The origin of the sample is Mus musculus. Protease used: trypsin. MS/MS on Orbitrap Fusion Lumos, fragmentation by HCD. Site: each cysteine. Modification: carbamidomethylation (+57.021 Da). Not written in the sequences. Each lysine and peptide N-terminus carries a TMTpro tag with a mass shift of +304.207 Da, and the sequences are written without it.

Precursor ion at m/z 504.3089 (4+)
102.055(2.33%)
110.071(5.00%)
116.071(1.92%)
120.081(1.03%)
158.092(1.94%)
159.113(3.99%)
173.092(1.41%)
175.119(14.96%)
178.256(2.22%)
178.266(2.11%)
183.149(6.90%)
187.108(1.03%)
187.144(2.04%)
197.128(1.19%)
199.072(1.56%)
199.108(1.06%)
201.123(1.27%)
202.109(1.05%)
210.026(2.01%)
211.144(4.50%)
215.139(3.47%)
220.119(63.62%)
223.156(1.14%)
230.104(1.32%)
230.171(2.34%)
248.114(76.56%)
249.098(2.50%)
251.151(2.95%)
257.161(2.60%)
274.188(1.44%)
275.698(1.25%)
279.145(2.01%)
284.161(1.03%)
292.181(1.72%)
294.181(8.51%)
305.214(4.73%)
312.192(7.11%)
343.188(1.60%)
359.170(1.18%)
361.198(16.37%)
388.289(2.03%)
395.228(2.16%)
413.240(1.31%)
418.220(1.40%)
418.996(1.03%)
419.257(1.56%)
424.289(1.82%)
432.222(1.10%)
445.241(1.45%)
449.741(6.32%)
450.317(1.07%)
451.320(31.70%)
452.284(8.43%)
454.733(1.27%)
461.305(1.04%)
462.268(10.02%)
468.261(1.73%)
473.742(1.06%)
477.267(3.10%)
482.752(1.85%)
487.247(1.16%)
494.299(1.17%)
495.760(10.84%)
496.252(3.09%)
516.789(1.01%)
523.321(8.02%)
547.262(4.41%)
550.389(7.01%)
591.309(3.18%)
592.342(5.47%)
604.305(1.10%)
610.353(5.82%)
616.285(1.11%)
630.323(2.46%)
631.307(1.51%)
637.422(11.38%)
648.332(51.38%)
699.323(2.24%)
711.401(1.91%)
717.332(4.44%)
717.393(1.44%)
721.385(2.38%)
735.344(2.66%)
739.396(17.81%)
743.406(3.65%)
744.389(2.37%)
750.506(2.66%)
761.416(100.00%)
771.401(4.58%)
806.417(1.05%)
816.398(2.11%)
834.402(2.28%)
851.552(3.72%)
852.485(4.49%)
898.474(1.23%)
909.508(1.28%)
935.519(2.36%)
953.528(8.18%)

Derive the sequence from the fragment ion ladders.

The precursor m/z of 504.3089 at charge 4+ translates to a neutral mass of 2013.206 Da.

y ions read from the C-terminal end; the starting point is water plus a proton (19.018):
y1 451.320: +432.302 = K(+304.21)
y2 550.389: +99.069 = V
y3 637.422: +87.033 = S
y4 750.506: +113.084 = L/I
y5 851.552: +101.046 = T
Delta mass, final y ion to intact peptide (MH+): 1162.66 = an open gap

Series: b; read from: N-terminus; start: a proton (1.007):
b1 452.284: +451.277 = F with the terminal +304.21
b2 523.321: +71.037 = A
b3 610.353: +87.032 = S
b4 739.396: +129.043 = E
b5 852.485: +113.089 = L/I
b6 953.528: +101.043 = T

Joining the ladders at b 953.528 and y 851.552: 210.14 = a gap (could be L/I + P, in either order)

So far the sequence reads FASELT(210.14 Da)TLSVK, with masses in place of the unread parts. Each L may be isoleucine.

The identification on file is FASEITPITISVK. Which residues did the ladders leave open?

PI accounts for the 210.14 gap (calc. 210.137).
Total: 2013.201 Da calculated, 2013.206 Da from the precursor.

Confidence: 0.99
Matched peaks: 451.32 = y1 | 550.39 = y2 | 275.70 = y2^2 | 637.42 = y3 | 750.51 = y4 | 851.55 = y5 | 452.28 = b1 | 523.32 = b2 | 610.35 = b3 | 739.40 = b4 | 852.49 = b5 | 953.53 = b6 | 592.34 = b3-H2O | 721.39 = b4-H2O | 935.52 = b6-H2O | 424.29 = a1 | 711.40 = a4 | 102.06 = E immonium | 120.08 = F immonium | 305.21 = tag ion